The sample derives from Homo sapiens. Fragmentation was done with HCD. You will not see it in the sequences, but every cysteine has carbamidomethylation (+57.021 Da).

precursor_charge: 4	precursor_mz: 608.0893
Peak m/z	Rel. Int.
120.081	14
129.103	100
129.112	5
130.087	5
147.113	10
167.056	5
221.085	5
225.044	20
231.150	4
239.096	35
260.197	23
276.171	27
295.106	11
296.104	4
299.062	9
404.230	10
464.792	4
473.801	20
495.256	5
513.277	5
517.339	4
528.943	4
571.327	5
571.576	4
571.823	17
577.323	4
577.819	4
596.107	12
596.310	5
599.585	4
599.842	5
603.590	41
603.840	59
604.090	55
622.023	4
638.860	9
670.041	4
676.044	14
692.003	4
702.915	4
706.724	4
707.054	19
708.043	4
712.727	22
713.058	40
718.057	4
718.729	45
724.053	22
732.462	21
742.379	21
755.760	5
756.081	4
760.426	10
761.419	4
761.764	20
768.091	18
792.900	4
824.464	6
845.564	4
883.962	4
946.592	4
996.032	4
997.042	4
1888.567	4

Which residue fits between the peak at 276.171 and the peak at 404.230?
For a gap of 128.059, the match is glutamine (Q), with residue mass 128.059.

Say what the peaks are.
{"147.113": "y1 +K", "260.197": "y2 +L", "517.339": "y4 +KE", "732.462": "y6 +SK", "946.592": "y8 +TL", "473.801": "y8++", "638.860": "y11++ +NTD", "702.915": "y12++ +K", "760.426": "y13++ +D", "824.464": "y14++ +K", "676.044": "y17+++ +YSK", "718.729": "y18+++ +Q", "761.419": "y19+++ +K", "571.327": "y19++++", "276.171": "b2 +FK", "404.230": "b3 +Q", "513.277": "b8++", "577.323": "b9++ +K", "742.379": "b12++ +NTD", "495.256": "b12+++", "792.900": "b13++ +T", "528.943": "b13+++", "724.053": "b18+++", "129.103": "y1-H2O", "130.087": "y1-NH3", "464.792": "y8-H2O++", "883.962": "b15-H2O++", "603.590": "p-H2O++++", "603.840": "p-NH3++++", "120.081": "imm F", "571.576": "y19++++ isotope", "604.090": "p-NH3++++ isotope"}

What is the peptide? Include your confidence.
FKQYSKKDKNTDTLSKKELK
Match probability: 99%